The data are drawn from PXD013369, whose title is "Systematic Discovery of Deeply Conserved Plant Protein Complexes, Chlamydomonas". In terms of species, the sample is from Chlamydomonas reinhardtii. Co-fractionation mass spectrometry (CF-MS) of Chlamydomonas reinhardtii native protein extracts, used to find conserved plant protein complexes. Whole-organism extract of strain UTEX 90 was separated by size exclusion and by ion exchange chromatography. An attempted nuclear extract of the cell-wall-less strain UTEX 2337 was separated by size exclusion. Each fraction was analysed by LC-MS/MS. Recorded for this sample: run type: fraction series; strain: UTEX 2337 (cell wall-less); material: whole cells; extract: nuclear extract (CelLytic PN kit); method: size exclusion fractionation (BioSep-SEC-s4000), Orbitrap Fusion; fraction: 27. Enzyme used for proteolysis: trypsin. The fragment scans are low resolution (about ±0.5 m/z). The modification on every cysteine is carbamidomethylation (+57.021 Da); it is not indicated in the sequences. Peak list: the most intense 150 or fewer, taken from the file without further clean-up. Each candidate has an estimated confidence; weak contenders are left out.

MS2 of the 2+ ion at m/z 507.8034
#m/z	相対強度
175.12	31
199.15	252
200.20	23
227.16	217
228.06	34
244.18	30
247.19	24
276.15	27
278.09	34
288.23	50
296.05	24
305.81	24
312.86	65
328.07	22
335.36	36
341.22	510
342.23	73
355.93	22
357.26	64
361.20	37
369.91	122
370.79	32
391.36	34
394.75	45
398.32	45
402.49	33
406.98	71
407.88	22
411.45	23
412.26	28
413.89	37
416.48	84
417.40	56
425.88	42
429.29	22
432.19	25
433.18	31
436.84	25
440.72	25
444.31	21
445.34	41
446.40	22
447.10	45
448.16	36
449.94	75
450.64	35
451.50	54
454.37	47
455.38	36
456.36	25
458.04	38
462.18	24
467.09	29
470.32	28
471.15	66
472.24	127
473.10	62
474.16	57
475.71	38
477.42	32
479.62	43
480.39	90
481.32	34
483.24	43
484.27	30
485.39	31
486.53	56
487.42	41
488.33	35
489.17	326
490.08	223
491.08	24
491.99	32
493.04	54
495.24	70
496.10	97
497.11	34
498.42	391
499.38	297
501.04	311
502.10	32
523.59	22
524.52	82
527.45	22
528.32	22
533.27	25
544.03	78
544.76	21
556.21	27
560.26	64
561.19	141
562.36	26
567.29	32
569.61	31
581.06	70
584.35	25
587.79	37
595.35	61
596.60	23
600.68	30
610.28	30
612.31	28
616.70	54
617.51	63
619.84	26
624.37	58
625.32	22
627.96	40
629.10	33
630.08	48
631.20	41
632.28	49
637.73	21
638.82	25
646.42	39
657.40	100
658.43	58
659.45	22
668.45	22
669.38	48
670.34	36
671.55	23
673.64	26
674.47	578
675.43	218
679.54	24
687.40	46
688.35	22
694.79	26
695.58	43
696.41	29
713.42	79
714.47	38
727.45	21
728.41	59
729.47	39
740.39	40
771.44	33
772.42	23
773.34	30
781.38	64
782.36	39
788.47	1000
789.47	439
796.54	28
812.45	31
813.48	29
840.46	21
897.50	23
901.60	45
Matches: {"IINGYLPPK": "firm, 99%"}
PTMs: none; Monoisotopic mass: 1013.5910 Da; Error: +1.3 ppm; Share of listed intensity explained: 38%; Backbone bonds with an ion: 5 of 8; Order not fixed by the main ion series: L6-P7, P8-K9
Ions assigned:
mz,ion
199.15,a2
227.16,b2
244.18,y2
341.22,y3 or b3
398.32,b4
498.42,prec-H2O²⁺
561.19,b5
562.36,b5 iso1
657.40,b6-NH3 or y6-NH3
674.47,y6
675.43,y6 iso1
788.47,y7
789.47,y7 iso1